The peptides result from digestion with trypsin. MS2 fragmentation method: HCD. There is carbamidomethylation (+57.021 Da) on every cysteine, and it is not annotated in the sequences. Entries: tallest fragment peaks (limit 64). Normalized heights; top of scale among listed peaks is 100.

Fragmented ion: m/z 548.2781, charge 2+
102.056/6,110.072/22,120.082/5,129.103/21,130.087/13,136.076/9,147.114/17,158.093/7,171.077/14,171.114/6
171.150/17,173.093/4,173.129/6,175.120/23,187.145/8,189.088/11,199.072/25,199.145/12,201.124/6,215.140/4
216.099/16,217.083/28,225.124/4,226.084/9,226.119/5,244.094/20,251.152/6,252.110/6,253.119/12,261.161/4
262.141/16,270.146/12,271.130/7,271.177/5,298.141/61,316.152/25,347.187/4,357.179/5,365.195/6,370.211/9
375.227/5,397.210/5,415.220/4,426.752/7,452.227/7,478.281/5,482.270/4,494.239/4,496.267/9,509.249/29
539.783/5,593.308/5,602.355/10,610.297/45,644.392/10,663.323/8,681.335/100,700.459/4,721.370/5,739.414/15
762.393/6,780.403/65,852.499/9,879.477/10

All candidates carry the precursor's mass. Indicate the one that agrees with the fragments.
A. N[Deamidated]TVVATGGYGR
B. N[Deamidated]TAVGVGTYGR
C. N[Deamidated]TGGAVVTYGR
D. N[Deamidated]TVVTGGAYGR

A

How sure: 0.99
Labelled peaks:
- Imm-Y, 136.076
- y1-NH3, 158.093
- internal-VA, 171.114
- internal-VV-CO, 171.150
- internal-AT, 173.093
- internal-TV-CO, 173.129
- y1, 175.120
- a2, 189.088
- b2-H2O, 199.072
- internal-VV, 199.145
- internal-TV, 201.124
- internal-TGG, 216.099
- b2, 217.083
- b3-H2O, 298.141
- b3, 316.152
- b4-H2O, 397.210
- b4, 415.220
- y4, 452.227
- y5, 509.249
- y6, 610.297
- y7-H2O, 663.323
- y7, 681.335
- y8-H2O, 762.393
- y8, 780.403
- y9, 879.477